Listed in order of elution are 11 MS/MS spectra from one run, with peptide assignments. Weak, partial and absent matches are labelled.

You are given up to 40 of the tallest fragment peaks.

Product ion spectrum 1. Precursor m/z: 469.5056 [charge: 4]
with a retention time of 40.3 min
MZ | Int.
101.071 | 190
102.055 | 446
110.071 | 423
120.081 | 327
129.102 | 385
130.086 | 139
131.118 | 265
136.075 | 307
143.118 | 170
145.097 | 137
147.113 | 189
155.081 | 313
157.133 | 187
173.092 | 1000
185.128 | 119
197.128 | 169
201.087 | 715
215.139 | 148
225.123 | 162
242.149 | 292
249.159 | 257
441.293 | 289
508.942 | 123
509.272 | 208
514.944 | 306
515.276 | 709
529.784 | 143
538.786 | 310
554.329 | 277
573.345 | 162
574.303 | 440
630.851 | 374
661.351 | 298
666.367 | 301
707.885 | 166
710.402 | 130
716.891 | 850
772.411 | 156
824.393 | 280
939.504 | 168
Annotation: 147.113 = y1 +K; 573.345 = y5; 710.402 = y6 +H; 939.504 = y8 +TQ; 538.786 = y9++ +H; 574.303 = y10++ +A; 630.851 = y11++ +L; 666.367 = y12++ +A; 716.891 = y13++ +T; 201.087 = b2 +AE; 129.102 = y1-H2O; 130.086 = y1-NH3; 529.784 = y9-H2O++; 707.885 = y13-H2O++; 772.411 = y14-NH3++; 173.092 = a2; 157.133 = internal-AL-CO; 185.128 = internal-AL; 242.149 = internal-LQ; 101.071 = immonium Q; 102.055 = immonium E; 110.071 = immonium H
Possible peptides: {"AELQTALAHTQHAARQK picked at isotope +1": 0.99}
Theoretical neutral mass: 1872.9918 Da | Taxon: Homo sapiens | Precursor neutral mass: 1873.993 Da (M+1 peak) | Order taken from the database: A1-E2, L3-Q4, T10-Q11, A13-Q16

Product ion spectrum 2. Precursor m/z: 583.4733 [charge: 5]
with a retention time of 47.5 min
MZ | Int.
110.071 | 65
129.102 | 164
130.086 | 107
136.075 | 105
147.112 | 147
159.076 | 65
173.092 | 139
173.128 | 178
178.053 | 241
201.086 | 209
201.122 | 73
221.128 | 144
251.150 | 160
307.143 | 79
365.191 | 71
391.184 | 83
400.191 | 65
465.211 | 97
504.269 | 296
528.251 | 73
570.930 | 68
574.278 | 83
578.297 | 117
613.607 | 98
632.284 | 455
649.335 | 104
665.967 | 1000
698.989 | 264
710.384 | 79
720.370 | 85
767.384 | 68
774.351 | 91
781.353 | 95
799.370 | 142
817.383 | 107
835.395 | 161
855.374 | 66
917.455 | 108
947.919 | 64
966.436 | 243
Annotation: 147.112 = y1 +K; 307.143 = y2 +C(+57.02); 855.374 = y14++; 947.919 = y16++ +GQ; 632.284 = y16+++; 665.967 = y17+++ +T; 698.989 = y18+++ +V; 251.150 = b2 +LH; 365.191 = b3 +N; 528.251 = b4 +Y; 817.383 = b7 +STT; 129.102 = y1-H2O; 130.086 = y1-NH3; 799.370 = b7-H2O; 400.191 = b7-H2O++; 159.076 = internal-TG; 173.092 = internal-EA-CO; 173.128 = internal-TV-CO; 201.086 = internal-EA; 201.122 = internal-TV; 110.071 = immonium H; 136.075 = immonium Y
Possible peptides: {"LHNYSTTVTGQNSGRQAC(+57.02)IRC(+57.02)EAC(+57.02)K picked at isotope +2": 0.90}
Theoretical neutral mass: 2910.3283 Da | Taxon: Homo sapiens | Precursor neutral mass: 2912.330 Da (M+2 peak) | Order taken from the database: L1-H2, S5-T7, G10-Q11, N12-A23

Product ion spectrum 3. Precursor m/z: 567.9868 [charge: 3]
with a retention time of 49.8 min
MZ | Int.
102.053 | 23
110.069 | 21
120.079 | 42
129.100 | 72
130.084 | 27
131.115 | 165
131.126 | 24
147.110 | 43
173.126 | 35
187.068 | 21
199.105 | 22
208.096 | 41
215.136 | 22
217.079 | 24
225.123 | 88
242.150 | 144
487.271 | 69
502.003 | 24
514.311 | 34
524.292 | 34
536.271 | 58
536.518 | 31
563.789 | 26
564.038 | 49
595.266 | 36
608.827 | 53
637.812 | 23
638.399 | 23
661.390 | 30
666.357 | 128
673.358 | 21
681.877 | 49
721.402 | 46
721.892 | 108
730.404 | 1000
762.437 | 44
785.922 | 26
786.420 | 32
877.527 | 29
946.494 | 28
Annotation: 147.110 = y1 +K; 514.311 = y4 +NRP; 681.877 = y11++; 730.404 = y12++ +P; 487.271 = y12+++; 242.150 = b2 +LQ; 130.084 = y1-NH3; 673.358 = y11-NH3++; 721.402 = y12-H2O++; 721.892 = y12-NH3++; 785.922 = y13-NH3++; 225.123 = b2-NH3; 786.420 = y13-NH3++ isotope
Possible peptides: {"LQPTVRTYVENRPK picked at isotope +1": 0.85}
Theoretical neutral mass: 1699.9370 Da | Taxon: Homo sapiens | Precursor neutral mass: 1700.939 Da (M+1 peak) | Order taken from the database: L1-Q2, T4-E10, N11-P13

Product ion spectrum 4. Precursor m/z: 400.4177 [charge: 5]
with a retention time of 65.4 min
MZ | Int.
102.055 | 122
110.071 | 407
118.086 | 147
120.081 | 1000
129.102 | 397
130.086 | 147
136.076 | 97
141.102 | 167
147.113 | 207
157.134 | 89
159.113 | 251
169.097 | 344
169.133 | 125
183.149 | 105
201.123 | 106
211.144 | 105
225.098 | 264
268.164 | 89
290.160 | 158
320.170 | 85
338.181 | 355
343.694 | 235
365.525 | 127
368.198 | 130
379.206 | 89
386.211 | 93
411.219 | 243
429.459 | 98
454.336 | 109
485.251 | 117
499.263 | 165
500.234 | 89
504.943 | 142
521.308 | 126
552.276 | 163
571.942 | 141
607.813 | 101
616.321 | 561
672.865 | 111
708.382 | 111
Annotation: 147.113 = y1 +K; 499.263 = y8++; 616.321 = y10++ +PH; 411.219 = y10+++; 672.865 = y11++ +L; 708.382 = y12++ +A; 504.943 = y13+++ +P; 225.098 = b2 +HS; 338.181 = b3 +I; 485.251 = b4 +F; 129.102 = y1-H2O; 130.086 = y1-NH3; 607.813 = y10-NH3++; 320.170 = b3-H2O; 141.102 = internal-PA-CO; 169.097 = internal-PA; 183.149 = internal-LP-CO; 201.123 = internal-SI; 211.144 = internal-LP; 102.055 = immonium E; 110.071 = immonium H; 120.081 = immonium F
Possible peptides: {"HSIFPALPHHGQERRSK picked at isotope +1": 0.99}
Theoretical neutral mass: 1996.0504 Da | Taxon: Homo sapiens | Precursor neutral mass: 1997.052 Da (M+1 peak) | Order taken from the database: H1-S2, P8-H9, H10-S16

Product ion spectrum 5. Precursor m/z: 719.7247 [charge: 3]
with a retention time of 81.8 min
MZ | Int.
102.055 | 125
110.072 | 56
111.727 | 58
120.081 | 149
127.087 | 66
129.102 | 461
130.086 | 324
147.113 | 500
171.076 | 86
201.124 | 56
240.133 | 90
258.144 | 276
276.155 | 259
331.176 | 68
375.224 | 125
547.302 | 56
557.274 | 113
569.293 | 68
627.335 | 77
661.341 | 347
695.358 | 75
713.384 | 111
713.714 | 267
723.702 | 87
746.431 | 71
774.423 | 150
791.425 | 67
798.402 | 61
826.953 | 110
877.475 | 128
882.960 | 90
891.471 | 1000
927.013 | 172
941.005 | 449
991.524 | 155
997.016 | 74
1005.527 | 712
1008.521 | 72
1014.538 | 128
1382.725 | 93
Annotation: 147.113 = y1 +K; 276.155 = y2 +E; 375.224 = y3 +V; 1382.725 = y12; 547.302 = b4; 661.341 = b5 +N; 331.176 = b5++; 774.423 = b6 +I; 791.425 = b13++; 826.953 = b14++ +A; 891.471 = b15++ +E; 941.005 = b16++ +V; 1005.527 = b17++ +E; 129.102 = y1-H2O; 130.086 = y1-NH3; 258.144 = y2-H2O; 991.524 = y17-H2O++; 127.087 = b2-NH3++; 882.960 = b15-NH3++; 997.016 = b17-NH3++; 746.431 = a6; 713.384 = precursor-H2O+++; 713.714 = precursor-NH3+++; 102.055 = immonium E
Possible peptides: {"RIYNNIPANLRQQAEVEK picked at isotope +1": 0.90}
Theoretical neutral mass: 2155.1498 Da | Taxon: Homo sapiens | Precursor neutral mass: 2156.152 Da (M+1 peak) | Order taken from the database: R1-N4, P7-Q13

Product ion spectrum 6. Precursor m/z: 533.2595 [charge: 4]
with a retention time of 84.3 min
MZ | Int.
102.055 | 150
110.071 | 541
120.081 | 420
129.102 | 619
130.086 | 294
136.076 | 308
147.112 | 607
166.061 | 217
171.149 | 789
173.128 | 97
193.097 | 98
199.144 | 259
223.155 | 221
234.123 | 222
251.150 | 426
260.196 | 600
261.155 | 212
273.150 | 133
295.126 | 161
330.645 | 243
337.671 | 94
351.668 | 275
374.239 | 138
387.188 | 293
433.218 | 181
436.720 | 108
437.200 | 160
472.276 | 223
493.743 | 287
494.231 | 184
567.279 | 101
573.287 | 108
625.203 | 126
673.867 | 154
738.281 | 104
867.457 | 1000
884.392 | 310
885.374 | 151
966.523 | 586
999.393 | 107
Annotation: 147.112 = y1 +K; 260.196 = y2 +I; 472.276 = y4 +PD; 884.392 = y7 +C(+57.02)DH; 251.150 = b2 +IH; 573.287 = b5 +GQH; 351.668 = b6++ +E; 387.188 = b7++ +A; 436.720 = b8++ +V; 493.743 = b9++ +N; 567.279 = b10++ +F; 129.102 = y1-H2O; 130.086 = y1-NH3; 223.155 = a2; 102.055 = immonium E; 110.071 = immonium H; 120.081 = immonium F
Possible peptides: {"IHGQHEAVNFIC(+57.02)DHPDIK": 0.99}
Theoretical neutral mass: 2129.0113 Da | Taxon: Homo sapiens | Precursor neutral mass: 2129.009 Da | Order taken from the database: I1-H2, G3-H5, C12-H14, P15-D16

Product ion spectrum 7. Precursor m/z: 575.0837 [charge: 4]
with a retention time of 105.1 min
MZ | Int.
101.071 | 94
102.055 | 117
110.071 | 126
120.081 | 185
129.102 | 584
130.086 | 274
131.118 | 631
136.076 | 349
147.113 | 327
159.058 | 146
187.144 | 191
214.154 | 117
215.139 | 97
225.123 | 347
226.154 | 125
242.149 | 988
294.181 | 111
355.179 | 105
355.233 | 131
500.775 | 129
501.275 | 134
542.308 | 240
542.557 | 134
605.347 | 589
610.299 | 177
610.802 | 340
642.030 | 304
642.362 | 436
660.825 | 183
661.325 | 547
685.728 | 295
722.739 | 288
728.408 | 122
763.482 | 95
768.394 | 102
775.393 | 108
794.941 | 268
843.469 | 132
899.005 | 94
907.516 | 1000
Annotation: 147.113 = y1 +K; 763.482 = y6; 794.941 = y14++; 907.516 = y16++ +PK; 605.347 = y16+++; 685.728 = y18+++ +LQ; 728.408 = y19+++ +Q; 242.149 = b2 +LQ; 355.233 = b3 +L; 129.102 = y1-H2O; 130.086 = y1-NH3; 899.005 = y16-NH3++; 225.123 = b2-NH3; 214.154 = a2; 226.154 = internal-PK; 101.071 = immonium Q; 102.055 = immonium E; 120.081 = immonium F
Possible peptides: {"LQLQPKPRSGAVEETFRIVK picked at isotope +1": 0.90}
Theoretical neutral mass: 2295.3063 Da | Taxon: Homo sapiens | Precursor neutral mass: 2296.306 Da (M+1 peak) | Order taken from the database: P5-K6, P7-E14, T15-V19

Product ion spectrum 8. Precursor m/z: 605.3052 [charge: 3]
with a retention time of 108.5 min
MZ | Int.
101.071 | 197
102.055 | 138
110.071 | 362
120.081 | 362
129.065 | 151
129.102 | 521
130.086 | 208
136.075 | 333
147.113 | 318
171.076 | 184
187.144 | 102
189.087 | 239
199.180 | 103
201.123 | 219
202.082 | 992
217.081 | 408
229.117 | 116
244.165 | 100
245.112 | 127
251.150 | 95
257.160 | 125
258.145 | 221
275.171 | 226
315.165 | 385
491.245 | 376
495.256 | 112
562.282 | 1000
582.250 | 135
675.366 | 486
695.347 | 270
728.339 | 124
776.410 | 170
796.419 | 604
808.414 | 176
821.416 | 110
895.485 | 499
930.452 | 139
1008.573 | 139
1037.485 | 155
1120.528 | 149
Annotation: 147.113 = y1 +K; 275.171 = y2 +Q; 491.245 = y4 +SE; 562.282 = y5 +A; 675.366 = y6 +L; 776.410 = y7 +T; 217.081 = b2 +TD; 582.250 = b5 +EVH; 808.414 = b7 +LL; 1037.485 = b9 +ND; 129.102 = y1-H2O; 130.086 = y1-NH3; 257.160 = y2-H2O; 258.145 = y2-NH3; 1120.528 = b10-H2O; 189.087 = a2; 201.123 = internal-EV-CO; 229.117 = internal-EV; 251.150 = internal-HL; 101.071 = immonium Q; 102.055 = immonium E; 110.071 = immonium H
Possible peptides: {"TDEVHLLNDTLASEQK picked at isotope +1": 0.99}
Theoretical neutral mass: 1811.8901 Da | Taxon: Homo sapiens | Precursor neutral mass: 1812.894 Da (M+1 peak) | Order taken from the database: T1-D2, E3-H5, N8-D9, S13-E14

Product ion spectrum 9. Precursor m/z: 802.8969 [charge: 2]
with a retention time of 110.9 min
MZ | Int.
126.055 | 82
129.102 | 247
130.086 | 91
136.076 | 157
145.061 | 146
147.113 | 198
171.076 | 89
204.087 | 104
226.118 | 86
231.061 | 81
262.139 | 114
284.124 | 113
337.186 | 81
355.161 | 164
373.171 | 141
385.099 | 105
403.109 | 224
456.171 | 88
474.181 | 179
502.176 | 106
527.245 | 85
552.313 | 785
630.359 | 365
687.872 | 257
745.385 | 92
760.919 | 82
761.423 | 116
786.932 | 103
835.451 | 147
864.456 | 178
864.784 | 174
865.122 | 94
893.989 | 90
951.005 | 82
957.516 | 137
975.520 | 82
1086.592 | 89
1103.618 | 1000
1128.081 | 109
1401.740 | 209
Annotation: 147.113 = y1 +K; 262.139 = y2 +D; 1103.618 = y9; 552.313 = y9++; 630.359 = y11++ +GV; 687.872 = y12++ +N(+0.98); 745.385 = y13++ +D; 231.061 = b2 +DD; 403.109 = b4 +N(+0.98)G; 502.176 = b5 +V; 129.102 = y1-H2O; 130.086 = y1-NH3; 373.171 = y3-NH3; 1086.592 = y9-NH3; 385.099 = b4-H2O; 474.181 = a5
Possible peptides: {"DDN(+0.98)GVPFVRTIQDK": 0.99}
Theoretical neutral mass: 1603.7842 Da | Taxon: Homo sapiens | Precursor neutral mass: 1603.779 Da | Order taken from the database: P6-Q12

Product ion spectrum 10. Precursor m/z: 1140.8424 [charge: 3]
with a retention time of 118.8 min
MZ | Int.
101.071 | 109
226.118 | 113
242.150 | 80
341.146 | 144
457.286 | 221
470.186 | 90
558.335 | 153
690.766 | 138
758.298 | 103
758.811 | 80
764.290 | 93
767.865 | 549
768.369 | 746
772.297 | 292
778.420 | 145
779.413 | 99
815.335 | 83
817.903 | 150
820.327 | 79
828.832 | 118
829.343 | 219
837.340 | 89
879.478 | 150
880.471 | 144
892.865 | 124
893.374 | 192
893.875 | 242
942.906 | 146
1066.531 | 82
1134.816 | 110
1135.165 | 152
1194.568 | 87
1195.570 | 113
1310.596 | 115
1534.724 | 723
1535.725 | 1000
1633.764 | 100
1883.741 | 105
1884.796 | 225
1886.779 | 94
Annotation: 457.286 = y4; 558.335 = y5 +T; 778.420 = y7 +GY; 1534.724 = y13; 767.865 = y13++; 690.766 = b11++; 772.297 = b12++ +Y; 828.832 = b13++ +L; 892.865 = b14++ +Q; 820.327 = b13-NH3++; 341.146 = internal-PQD; 470.186 = internal-PQDE; 101.071 = immonium Q; 768.369 = y13++ isotope; 893.374 = b14++ isotope; 893.875 = b14++ 2nd isotope; 1535.725 = y13 isotope
Possible peptides: {"SESC(+57.02)QQERSC(+57.02)QYLQVPQDEWTGYTPRGK picked at isotope +3": 0.45, "SESC(+57.02)QQERSC(+57.02)QYLQ(+0.98)VPQDEWTGYTPRGK picked at isotope +2": 0.40}
Taxon: Homo sapiens | Precursor neutral mass: 3419.505 Da (M+3 peak)

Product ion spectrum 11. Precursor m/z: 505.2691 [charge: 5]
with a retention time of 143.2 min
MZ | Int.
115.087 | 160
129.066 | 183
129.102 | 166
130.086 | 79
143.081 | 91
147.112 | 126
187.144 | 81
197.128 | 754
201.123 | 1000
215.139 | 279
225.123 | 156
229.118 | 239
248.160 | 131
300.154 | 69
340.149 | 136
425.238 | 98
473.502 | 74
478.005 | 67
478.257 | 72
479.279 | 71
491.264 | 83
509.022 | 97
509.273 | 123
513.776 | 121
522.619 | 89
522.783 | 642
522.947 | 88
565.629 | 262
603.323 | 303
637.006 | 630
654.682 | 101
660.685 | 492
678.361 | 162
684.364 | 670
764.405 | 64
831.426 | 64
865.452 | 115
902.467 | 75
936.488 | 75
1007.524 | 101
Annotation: 147.112 = y1 +K; 248.160 = y2 +T; 522.783 = y9++; 522.619 = y13+++; 565.629 = y14+++ +E; 603.323 = y15+++ +L; 637.006 = y16+++ +T; 660.685 = y17+++ +A; 684.364 = y18+++ +A; 129.102 = y1-H2O; 130.086 = y1-NH3; 513.776 = y9-H2O++; 225.123 = b2-H2O; 340.149 = b3-H2O; 215.139 = a2; 115.087 = internal-AA-CO; 143.081 = internal-AA; 201.123 = internal-ID-CO; 229.118 = internal-ID; 300.154 = internal-DIA
Possible peptides: {"EIDIAATLEHLRDQRPGMVQTK picked at isotope +1": 0.90}
Theoretical neutral mass: 2520.3119 Da | Taxon: Homo sapiens | Precursor neutral mass: 2521.309 Da (M+1 peak) | Order taken from the database: E1-I4, H10-D13, Q14-Q20

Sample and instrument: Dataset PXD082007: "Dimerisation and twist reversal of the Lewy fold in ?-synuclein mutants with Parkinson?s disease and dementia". This sample is of Homo sapiens origin. Protein digestion was performed with trypsin. Spectra were acquired by HCD fragmentation.